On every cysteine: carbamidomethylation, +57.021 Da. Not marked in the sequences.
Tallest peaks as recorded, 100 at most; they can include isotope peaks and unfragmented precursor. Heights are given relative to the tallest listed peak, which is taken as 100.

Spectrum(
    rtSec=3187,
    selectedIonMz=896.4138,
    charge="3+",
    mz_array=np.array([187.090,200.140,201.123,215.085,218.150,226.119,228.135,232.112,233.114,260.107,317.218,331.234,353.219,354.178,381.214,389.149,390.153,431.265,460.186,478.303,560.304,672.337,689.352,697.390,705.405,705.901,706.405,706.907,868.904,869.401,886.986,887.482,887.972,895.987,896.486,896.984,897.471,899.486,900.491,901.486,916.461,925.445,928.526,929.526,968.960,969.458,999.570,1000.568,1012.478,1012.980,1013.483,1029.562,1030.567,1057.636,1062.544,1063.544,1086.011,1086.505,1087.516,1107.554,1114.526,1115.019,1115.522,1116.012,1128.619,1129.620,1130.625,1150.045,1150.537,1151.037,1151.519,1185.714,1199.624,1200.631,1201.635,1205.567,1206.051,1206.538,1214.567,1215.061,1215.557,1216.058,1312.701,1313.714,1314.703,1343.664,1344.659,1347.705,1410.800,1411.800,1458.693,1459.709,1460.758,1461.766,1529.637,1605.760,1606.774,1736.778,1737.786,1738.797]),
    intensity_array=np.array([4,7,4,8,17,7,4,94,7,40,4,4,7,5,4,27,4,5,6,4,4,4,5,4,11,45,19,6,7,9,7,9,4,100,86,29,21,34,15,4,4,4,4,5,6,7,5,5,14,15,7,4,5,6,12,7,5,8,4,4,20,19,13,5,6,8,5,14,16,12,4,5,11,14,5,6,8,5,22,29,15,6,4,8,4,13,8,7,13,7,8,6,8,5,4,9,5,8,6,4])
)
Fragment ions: 218.150: y2; 317.218: y3; 431.265: y4; 560.304: y5; 689.352: y6; 899.486: y8; 1062.544: y9; 1199.624: y10; 1343.664: y12; 672.337: y12++; 1458.693: y13; 1605.760: y14; 1736.778: y15; 868.904: y15++; 925.445: y16++; 968.960: y17++; 1012.478: y18++; 1086.011: y19++; 1114.526: y20++; 1150.045: y21++; 1214.567: y22++; 260.107: b2; 389.149: b3; 460.186: b4; 200.140: y2-H2O; 201.123: y2-NH3; 1205.567: y22-H2O++; 1206.051: y22-NH3++; 232.112: a2; 233.114: a2 M+1; 390.153: b3 M+1; 869.401: y15++ M+1; 900.491: y8 M+1; 969.458: y17++ M+1; 1012.980: y18++ M+1; 1013.483: y18++ M+2; 1063.544: y9 M+1; 1086.505: y19++ M+1; 1115.019: y20++ M+1; 1115.522: y20++ M+2; 1200.631: y10 M+1; 1201.635: y10 M+2; 1215.061: y22++ M+1; 1215.557: y22++ M+2; 1216.058: y22++ M+3; 1344.659: y12 M+1; 1459.709: y13 M+1; 1606.774: y14 M+1; 1737.786: y15 M+1; 1738.797: y15 M+2
Peptide call: CVEAGFSSIMFDGSHYPIEENVAK
Confidence: fairly high, 90%
Lower-ranked matches: none
Formula: C118H175N29O39S2
Cleavages seen: 19 of 23
Neutral mass: 2686.220 Da

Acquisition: The peptides come from proteins digested with trypsin.